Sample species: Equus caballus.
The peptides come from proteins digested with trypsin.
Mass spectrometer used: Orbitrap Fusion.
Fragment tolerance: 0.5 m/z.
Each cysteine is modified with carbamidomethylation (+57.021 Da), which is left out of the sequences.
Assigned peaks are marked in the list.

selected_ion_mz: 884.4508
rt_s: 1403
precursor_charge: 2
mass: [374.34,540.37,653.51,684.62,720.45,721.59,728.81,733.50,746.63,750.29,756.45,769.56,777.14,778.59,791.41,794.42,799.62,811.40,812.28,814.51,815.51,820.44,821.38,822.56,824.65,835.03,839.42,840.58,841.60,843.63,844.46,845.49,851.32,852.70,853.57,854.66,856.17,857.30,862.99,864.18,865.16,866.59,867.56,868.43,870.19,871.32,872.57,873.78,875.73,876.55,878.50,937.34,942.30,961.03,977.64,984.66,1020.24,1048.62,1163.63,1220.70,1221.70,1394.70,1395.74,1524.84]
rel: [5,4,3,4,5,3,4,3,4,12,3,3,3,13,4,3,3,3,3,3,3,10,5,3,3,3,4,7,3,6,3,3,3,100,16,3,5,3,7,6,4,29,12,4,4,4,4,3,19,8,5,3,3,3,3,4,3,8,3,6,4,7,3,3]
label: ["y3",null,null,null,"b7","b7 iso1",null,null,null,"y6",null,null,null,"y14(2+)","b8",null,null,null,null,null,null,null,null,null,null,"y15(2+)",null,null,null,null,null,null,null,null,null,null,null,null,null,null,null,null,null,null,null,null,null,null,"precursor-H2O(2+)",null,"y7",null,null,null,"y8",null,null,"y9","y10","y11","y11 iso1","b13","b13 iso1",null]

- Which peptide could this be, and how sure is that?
  - VLTSFGDAVKNM(+15.99)DNLK	99%

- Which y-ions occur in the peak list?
  y3, y6, y7, y8, y9, y10, y11, y14 and y15.

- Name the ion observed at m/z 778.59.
  The peak at m/z 778.59 comes from y14(2+), that is, the last 14 residues (TSFGDAVKNMDNLK), charge 2+.

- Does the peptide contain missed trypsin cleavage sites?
  The sequence shows 1: after K10.

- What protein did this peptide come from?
  Globin B1 (LOC100068926, F6RF57), residues 68 to 83 (other genes whose proteins hold it: 5).